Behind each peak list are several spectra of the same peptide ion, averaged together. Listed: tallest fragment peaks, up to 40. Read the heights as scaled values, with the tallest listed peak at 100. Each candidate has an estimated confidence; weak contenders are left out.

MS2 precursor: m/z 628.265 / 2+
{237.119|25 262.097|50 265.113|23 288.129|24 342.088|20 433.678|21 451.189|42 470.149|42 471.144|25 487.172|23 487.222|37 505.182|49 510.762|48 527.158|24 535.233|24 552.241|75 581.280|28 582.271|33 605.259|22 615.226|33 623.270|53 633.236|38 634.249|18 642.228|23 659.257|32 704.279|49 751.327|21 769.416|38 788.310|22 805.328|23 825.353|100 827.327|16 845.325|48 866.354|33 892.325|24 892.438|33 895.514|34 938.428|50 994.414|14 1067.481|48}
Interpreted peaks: 262.097 (y2 +DQ); 505.182 (y4 +DQ); 633.236 (y5 +Q); 704.279 (y6 +A); 805.328 (y7 +T); 265.113 (b2 +TY); 451.189 (b3 +W); 552.241 (b4 +T); 623.270 (b5 +A); 751.327 (b6 +Q); 866.354 (b7 +D); 994.414 (b8 +Q); 487.172 (y4-H2O); 615.226 (y5-H2O); 788.310 (y7-NH3); 605.259 (b5-H2O); 237.119 (a2); 288.129 (int WT); 487.222 (int WTAQ); 634.249 (y5 isotope)
Assignment: TYWTAQDQDQ (high)
Modifications: none; Theoretical neutral mass: 1254.5153 Da; Share of listed intensity explained: 49%; Cleavages seen: 7 of 9

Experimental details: This sample is of Zea mays origin. Fragmentation = CID.